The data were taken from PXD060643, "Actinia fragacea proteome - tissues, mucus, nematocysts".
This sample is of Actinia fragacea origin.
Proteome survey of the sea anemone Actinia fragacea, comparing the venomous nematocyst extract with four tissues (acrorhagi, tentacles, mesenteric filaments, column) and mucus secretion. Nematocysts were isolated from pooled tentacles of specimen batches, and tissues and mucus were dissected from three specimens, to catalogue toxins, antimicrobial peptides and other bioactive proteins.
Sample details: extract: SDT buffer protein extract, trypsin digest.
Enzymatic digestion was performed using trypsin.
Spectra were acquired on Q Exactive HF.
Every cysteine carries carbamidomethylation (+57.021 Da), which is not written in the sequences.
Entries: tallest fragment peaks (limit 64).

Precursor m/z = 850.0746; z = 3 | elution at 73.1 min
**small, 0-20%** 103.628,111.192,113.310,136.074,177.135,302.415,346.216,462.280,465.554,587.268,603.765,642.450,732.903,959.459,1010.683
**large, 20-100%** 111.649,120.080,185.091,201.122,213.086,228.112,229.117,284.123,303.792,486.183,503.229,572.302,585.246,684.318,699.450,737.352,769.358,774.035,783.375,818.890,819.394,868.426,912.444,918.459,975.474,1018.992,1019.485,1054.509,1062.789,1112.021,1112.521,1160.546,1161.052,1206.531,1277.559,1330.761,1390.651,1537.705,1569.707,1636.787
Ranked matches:
- VEPDASDVVVFLASNHMGTEFQR (confidence 0.99)
Modified residues: none; Chemical formula: C111H170N30O37S; Calculated monoisotopic mass: 2547.2064 Da; Precursor error: -1.7 ppm; Backbone bonds with an ion: 13 of 22; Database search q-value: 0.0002; From protein: Protocadherin-like protein (LOC116305383, A0A6P8IZC5); Location: 3885-3907; Observed mass: 2547.202 Da; Order taken from the database: V1-E2, D7-V8, S14-N15, H16-M17, G18-R23
Explained peaks:
- y6, 737.352
- y8^2+, 503.229
- y10, 1206.531
- y10^2+, 603.765
- y11, 1277.559
- y12, 1390.651
- y13, 1537.705
- y13^2+, 769.358
- y14, 1636.787
- y14^2+, 818.890
- y15^2+, 868.426
- y17^2+, 975.474
- y18^2+, 1018.992
- y19^2+, 1054.509
- y20^2+, 1112.021
- y21^2+, 1160.546
- y21^3+, 774.035
- b2, 229.117
- a2, 201.122
- int. PD-CO, 185.091
- int. PD, 213.086
- int. PDA, 284.123
- int. PDASD, 486.183
- int. PDASDV, 585.246
- immonium F, 120.080
- y14^2+ isotope, 819.394
- y18^2+ isotope, 1019.485
- y20^2+ isotope, 1112.521
- y21^2+ isotope, 1161.052